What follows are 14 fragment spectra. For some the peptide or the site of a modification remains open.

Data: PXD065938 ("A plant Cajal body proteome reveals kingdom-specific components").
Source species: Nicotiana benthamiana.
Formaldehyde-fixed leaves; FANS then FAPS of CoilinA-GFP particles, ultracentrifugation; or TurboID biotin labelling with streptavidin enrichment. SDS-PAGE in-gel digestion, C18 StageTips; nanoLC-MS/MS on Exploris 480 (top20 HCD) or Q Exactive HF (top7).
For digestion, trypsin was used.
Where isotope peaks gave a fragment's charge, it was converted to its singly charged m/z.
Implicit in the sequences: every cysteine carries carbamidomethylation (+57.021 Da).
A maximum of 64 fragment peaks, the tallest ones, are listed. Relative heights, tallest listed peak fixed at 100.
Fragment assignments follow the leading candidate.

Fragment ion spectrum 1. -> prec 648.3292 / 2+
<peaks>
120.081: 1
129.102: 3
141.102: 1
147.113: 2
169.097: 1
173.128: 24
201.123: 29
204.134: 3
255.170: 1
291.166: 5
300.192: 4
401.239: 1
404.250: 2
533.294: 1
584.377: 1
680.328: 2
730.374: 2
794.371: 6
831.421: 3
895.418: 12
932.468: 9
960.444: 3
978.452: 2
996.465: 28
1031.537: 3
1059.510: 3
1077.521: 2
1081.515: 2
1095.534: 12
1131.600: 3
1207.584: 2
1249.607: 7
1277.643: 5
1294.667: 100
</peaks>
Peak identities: y(1) +K 147.113, y(2) +G 204.134, y(3) +S 291.166, y(4) +L 404.250, y(5) +E 533.294, y(6) +M[Oxidation] 680.328, y(7) +N 794.371, y(8) +T 895.418, y(9) +T 996.465, y(10) +V 1095.534, b(2) +SL 201.123, b(3) +V 300.192, b(4) +T 401.239, y(1)-H2O 129.102, y(7)-CH4SO 730.374, y(8)-CH4SO 831.421, y(9)-CH4SO 932.468, y(9)-H2O 978.452, y(10)-CH4SO 1031.537, y(10)-H2O 1077.521, a(2) 173.128
Peptide call: SLVTTNM[Oxidation]ELSGK
P(correct): 0.75

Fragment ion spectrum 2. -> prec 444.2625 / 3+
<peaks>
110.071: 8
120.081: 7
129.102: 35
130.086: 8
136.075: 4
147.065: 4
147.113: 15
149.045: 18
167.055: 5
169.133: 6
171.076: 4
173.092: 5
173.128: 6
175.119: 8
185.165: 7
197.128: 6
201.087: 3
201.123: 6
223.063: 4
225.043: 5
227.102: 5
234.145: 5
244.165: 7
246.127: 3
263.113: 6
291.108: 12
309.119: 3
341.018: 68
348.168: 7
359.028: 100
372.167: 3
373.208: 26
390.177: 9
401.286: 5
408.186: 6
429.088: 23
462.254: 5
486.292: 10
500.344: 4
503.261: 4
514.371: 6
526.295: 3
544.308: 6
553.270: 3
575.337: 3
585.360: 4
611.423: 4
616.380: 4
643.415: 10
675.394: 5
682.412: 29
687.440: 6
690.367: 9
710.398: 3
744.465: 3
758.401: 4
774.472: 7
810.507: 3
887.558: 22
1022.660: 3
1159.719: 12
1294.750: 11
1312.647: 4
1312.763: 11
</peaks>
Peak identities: y(1) +K 147.113, y(3) +PE 373.208, y(4) +I 486.292, y(5) +V 585.360, y(6) +P 682.412, y(7) +K 810.507, y(9) +VI 1022.660, y(10) +H 1159.719, b(2) +[Acetyl]-EH 309.119, b(3) +V 408.186, y(1)-H2O 129.102, y(1)-NH3 130.086, b(2)-H2O 291.108, b(3)-H2O 390.177, b(4)-H2O 503.261, immonium H 110.071
Peptide call: [Acetyl]-EHVIKPVIPEK
P(correct): 0.70

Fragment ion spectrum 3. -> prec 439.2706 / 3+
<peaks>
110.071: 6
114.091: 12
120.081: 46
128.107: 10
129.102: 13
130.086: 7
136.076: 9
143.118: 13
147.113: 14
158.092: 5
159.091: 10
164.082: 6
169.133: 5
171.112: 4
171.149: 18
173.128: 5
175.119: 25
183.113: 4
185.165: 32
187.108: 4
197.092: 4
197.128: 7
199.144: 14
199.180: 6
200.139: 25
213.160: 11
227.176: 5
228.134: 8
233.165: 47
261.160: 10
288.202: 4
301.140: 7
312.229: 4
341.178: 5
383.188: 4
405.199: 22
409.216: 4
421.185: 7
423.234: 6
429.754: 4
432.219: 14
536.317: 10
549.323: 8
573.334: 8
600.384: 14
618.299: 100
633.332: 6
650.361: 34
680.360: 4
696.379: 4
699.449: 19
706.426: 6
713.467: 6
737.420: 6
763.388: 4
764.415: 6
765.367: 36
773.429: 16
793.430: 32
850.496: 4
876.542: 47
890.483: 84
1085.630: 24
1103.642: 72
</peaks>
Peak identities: y(1) +R 175.119, y(2) +L 288.202, y(6) 696.379, y(7) +P 793.430, y(8) +P 890.483, b(2) +VV 199.144, b(3) +L 312.229, y(1)-NH3 158.092, a(2) 171.149, immonium H 110.071
Peptide call: VVLLPPSSPHLR with an M+1 precursor
P(correct): 0.99

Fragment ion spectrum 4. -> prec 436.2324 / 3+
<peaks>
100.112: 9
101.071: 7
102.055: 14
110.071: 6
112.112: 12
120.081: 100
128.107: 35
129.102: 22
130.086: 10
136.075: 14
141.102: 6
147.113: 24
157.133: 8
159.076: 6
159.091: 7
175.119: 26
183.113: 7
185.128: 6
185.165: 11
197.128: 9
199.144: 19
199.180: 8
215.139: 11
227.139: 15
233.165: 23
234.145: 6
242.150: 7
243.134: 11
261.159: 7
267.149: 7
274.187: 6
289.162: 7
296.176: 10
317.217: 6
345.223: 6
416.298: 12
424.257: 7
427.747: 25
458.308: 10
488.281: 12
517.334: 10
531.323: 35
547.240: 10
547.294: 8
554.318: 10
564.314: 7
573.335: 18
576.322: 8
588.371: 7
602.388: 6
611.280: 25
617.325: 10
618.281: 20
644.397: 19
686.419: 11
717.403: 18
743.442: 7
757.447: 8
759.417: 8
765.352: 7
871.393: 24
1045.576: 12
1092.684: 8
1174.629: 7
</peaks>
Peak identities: y(1) +R 175.119, y(2) +N 289.162, y(5) +AEE 618.281, y(6) +F 765.352, b(2) +QL 242.150, b(4)-H2O 424.257, a(1) 101.071, immonium E 102.055, immonium F 120.081
Peptide call: QLTVVFAEENR with an M+1 precursor
P(correct): 0.90

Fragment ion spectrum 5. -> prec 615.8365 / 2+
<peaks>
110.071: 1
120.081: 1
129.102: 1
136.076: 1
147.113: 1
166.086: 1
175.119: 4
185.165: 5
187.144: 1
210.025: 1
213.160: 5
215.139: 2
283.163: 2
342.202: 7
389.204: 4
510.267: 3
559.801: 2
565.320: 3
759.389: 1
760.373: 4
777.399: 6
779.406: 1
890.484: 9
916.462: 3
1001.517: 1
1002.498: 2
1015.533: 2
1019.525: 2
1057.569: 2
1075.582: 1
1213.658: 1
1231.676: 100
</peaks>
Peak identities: y(1) +R 175.119, y(6) 779.406, y(7) +H 916.462, y(8) +V 1015.533, b(2) +TI 215.139, a(2) 187.144, immonium H 110.071, immonium Y 136.076
Peptide call: TIVHQIEAYR with an M+1 precursor
P(correct): 0.80

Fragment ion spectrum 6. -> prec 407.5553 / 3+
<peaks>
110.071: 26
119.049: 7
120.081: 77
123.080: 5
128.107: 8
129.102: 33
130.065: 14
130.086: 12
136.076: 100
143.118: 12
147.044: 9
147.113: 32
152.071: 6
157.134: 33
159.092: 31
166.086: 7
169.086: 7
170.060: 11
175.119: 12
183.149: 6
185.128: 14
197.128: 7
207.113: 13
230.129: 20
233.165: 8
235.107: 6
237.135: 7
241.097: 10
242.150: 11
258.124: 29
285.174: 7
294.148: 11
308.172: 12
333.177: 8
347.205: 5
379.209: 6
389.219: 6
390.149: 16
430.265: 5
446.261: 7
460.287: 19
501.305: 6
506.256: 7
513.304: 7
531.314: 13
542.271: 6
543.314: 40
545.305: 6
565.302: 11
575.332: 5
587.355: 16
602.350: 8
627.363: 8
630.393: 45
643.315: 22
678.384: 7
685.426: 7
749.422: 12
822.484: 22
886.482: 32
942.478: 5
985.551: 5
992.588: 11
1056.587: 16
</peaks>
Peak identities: y(1) +K 147.113, y(2) +M[Oxidation] 294.148, y(5) +ASI 565.302, y(6) +L 678.384, y(7) +A 749.422, y(8) +H 886.482, y(9) +V 985.551, y(10) +A 1056.587, b(2) +YA 235.107, b(5) +VHA 542.271, y(1)-H2O 129.102, y(1)-NH3 130.086, y(3)-H2O 389.219, y(4)-CH4SO 430.265, y(5)-CH4SO 501.305, y(7)-CH4SO 685.426, y(8)-CH4SO 822.484, y(10)-CH4SO 992.588, a(2) 207.113, int AVH 308.172, int AVHA 379.209, immonium H 110.071, immonium Y 136.076
Peptide call: YAVHALASIM[Oxidation]K with an M+1 precursor
P(correct): 0.99

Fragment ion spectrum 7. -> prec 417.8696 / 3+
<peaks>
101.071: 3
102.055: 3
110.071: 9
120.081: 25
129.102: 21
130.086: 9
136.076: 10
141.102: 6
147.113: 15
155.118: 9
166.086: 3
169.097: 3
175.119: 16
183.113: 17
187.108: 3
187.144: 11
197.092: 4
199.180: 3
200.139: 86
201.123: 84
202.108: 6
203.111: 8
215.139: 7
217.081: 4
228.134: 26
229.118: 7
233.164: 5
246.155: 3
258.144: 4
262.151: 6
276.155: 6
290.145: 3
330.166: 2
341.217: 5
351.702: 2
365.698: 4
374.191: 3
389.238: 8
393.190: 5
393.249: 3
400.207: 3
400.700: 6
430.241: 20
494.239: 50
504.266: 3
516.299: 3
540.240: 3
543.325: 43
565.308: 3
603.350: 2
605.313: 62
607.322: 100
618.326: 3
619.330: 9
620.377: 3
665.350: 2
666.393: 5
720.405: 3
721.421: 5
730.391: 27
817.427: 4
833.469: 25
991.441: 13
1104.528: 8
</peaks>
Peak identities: y(1) +K 147.113, y(2) +E 276.155, y(3) +L 389.238, y(5) +TE 619.330, y(1)-H2O 129.102, y(1)-NH3 130.086, y(2)-H2O 258.144, immonium E 102.055
Peptide call: MATVDNTELEK with an M+1 precursor
P(correct): 0.75

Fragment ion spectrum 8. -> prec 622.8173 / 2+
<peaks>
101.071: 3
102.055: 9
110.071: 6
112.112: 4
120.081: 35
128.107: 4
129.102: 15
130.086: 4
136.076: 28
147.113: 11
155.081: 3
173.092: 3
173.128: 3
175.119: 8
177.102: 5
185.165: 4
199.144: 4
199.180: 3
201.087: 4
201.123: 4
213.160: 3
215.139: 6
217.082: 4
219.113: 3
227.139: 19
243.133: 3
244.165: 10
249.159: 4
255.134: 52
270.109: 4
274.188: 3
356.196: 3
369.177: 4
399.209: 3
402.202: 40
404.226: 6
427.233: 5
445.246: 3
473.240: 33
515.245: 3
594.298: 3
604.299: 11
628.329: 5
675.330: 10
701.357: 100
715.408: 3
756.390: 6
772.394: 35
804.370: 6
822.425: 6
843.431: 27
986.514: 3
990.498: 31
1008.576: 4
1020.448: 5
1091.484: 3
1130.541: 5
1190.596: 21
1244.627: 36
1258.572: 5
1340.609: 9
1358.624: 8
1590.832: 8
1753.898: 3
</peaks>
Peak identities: y(1) +R 175.119, y(4) +AGT 404.226, y(6) +AE 604.299, y(7) +P 701.357, y(8) +A 772.394, y(9) +A 843.431, y(10) +F 990.498, b(2) +[Delta:H(2)C(2)]-LD 255.134, b(3) +F 402.202, b(4) +A 473.240, a(1) 112.112, a(2) 227.139, a(4) 445.246, precursor 1244.627, int AE-CO 173.092, int AE 201.087, int FA 219.113, int APAE 369.177, immonium E 102.055, immonium F 120.081
Peptide call: [Delta:H(2)C(2)]-LDFAAPAEAGTR
P(correct): 0.90

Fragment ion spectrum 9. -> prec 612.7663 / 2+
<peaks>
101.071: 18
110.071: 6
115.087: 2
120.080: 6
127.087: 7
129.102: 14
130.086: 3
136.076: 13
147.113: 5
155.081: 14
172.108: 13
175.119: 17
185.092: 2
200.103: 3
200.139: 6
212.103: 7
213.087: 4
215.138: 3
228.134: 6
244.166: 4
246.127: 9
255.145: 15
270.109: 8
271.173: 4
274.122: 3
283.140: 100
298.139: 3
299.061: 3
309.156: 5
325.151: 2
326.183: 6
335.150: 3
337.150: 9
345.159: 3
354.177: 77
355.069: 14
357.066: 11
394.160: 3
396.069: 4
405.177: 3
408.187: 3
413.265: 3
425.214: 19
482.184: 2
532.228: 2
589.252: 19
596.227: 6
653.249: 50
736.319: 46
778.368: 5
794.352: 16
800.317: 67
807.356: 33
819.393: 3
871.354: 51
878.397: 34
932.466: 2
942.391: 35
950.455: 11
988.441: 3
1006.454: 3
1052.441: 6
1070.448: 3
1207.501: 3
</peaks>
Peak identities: y(1) +R 175.119, y(2) +C 335.150, y(3) +M[Oxidation] 482.184, y(4) +N 596.227, y(5) +G 653.249, y(6) +F 800.317, y(7) +A 871.354, y(8) +A 942.391, y(9) +Q 1070.448, b(2) +[Delta:H(2)C(2)]-AG 155.081, b(3) +Q 283.140, b(4) +A 354.177, b(5) +A 425.214, y(4)-CH4SO 532.228, y(5)-CH4SO 589.252, y(6)-CH4SO 736.319, y(7)-CH4SO 807.356, y(8)-CH4SO 878.397, y(9)-CH4SO 1006.454, b(4)-NH3 337.150, b(5)-NH3 408.187, a(2) 127.087, a(3) 255.145, a(4) 326.183, int QA-CO 172.108, int QA 200.103, immonium Q 101.071, immonium F 120.080
Peptide call: [Delta:H(2)C(2)]-AGQAAFGNM[Oxidation]CR
P(correct): 0.85

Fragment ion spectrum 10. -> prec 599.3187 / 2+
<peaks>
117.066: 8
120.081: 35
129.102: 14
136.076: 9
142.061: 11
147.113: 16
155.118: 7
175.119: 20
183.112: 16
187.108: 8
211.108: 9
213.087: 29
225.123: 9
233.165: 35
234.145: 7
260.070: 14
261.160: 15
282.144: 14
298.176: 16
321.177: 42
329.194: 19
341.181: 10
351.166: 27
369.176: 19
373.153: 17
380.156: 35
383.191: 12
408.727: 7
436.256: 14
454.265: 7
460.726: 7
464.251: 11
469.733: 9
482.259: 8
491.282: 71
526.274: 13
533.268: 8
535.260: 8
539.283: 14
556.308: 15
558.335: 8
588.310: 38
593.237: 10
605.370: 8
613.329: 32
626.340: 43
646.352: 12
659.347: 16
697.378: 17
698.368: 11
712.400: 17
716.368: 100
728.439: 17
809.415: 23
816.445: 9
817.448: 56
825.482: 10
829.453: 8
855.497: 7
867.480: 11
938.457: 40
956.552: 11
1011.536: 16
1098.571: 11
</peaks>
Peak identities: y(1) +K 147.113, y(6) 556.308, y(7) +G 613.329, y(8) +V 712.400, y(9) +L 825.482, b(2) +[Acetyl]-GC 260.070, b(3) +L 373.153, y(1)-H2O 129.102, y(2)-NH3 187.108, y(6)-NH3 539.283
Peptide call: [Acetyl]-GCLLVGPPGTGK
P(correct): 0.40

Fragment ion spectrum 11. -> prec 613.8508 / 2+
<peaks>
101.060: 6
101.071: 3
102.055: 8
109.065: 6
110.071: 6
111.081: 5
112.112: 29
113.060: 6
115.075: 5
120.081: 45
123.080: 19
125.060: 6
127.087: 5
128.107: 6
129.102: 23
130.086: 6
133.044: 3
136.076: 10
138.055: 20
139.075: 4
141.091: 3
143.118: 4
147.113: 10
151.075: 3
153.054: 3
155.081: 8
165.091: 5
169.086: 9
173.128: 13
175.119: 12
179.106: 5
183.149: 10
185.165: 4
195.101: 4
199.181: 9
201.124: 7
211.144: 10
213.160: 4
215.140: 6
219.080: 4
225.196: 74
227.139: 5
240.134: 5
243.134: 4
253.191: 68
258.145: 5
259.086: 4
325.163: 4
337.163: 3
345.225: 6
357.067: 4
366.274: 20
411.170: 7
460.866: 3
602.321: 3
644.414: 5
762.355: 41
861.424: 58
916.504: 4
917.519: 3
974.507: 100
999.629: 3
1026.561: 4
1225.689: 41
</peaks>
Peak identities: y(1) +R 175.119, y(3) +GL 345.225, y(5) +QE 602.321, y(6) +C 762.355, y(7) +V 861.424, y(8) +L 974.507, b(2) +[Delta:H(2)C(2)]-LL 253.191, b(3) +L 366.274, a(1) 112.112, a(2) 225.196, int LV-CO 185.165, int LV 213.160, immonium Q 101.071, immonium E 102.055, immonium C(cam) 133.044
Peptide call: [Delta:H(2)C(2)]-LLLVCQEGLR
P(correct): 0.75

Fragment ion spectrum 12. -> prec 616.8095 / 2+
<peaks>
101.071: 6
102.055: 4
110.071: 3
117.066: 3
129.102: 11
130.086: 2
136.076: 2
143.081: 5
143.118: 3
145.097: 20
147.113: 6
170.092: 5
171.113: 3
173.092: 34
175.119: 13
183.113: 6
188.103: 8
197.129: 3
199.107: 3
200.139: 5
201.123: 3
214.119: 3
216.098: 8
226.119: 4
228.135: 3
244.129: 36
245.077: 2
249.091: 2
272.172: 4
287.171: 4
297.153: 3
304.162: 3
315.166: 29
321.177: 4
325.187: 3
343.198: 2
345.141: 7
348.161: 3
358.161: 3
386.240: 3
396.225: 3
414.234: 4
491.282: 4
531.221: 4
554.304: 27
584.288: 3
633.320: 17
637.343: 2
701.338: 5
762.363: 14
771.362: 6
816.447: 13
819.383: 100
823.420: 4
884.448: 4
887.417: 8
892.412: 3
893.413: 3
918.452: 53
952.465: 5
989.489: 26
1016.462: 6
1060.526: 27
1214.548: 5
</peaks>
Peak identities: no ion series assigned
Peptide call: unknown

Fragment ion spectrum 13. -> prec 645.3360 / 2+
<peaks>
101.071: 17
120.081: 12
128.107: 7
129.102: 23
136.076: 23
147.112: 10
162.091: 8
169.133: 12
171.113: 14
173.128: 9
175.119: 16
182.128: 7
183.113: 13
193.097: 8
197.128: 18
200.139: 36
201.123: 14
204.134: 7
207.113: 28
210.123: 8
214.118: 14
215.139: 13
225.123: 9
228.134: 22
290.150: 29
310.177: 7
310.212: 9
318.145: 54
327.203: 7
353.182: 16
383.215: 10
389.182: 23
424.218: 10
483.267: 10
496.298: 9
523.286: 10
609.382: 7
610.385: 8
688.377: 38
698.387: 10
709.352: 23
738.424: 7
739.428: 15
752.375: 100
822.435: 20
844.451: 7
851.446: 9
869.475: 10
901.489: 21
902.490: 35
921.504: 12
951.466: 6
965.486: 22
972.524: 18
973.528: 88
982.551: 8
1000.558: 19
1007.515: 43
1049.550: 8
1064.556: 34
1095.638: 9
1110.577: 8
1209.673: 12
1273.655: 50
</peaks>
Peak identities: y(1) +R 175.119, y(3) +HA 383.215, y(4) +I 496.298, y(5) +L 609.382, y(6) +E 738.424, y(7) +Y 901.489, y(8) +A 972.524, b(2) +[Delta:H(2)C(2)]-YQ 318.145, b(3) +A 389.182, a(1) 162.091, a(2) 290.150, immonium Q 101.071, immonium Y 136.076
Peptide call: [Delta:H(2)C(2)]-YQAYELIHAR
P(correct): 0.80

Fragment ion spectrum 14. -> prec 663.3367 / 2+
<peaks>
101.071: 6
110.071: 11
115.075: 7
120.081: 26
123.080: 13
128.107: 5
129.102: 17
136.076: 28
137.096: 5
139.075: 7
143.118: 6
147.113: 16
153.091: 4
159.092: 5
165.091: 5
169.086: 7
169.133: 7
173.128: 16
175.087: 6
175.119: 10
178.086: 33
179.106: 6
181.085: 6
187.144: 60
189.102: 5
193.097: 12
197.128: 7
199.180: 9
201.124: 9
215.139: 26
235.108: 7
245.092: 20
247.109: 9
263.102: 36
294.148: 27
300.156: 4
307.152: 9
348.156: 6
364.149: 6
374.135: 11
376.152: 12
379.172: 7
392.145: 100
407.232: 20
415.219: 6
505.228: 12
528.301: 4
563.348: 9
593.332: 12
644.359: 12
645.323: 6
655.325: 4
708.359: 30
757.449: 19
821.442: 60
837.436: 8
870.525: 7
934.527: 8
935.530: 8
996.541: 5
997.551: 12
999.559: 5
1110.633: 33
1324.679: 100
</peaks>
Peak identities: y(1) +K 147.113, y(2) +M[Oxidation] 294.148, y(3) +I 407.232, y(5) +SV 593.332, y(6) +D 708.359, y(7) +I 821.442, y(8) +I 934.527, b(2) +[Acetyl]-YG 263.102, b(3) +E 392.145, b(4) +I 505.228, y(1)-H2O 129.102, y(6)-CH4SO 644.359, y(7)-CH4SO 757.449, y(8)-CH4SO 870.525, b(2)-H2O 245.092, b(3)-H2O 374.135, a(1) 178.086, a(2) 235.108, a(3) 364.149, int GEI 300.156, int IDSV 415.219, immonium Y 136.076, y(8) isotope 935.530
Peptide call: [Acetyl]-YGEIIDSVIM[Oxidation]K
P(correct): 0.85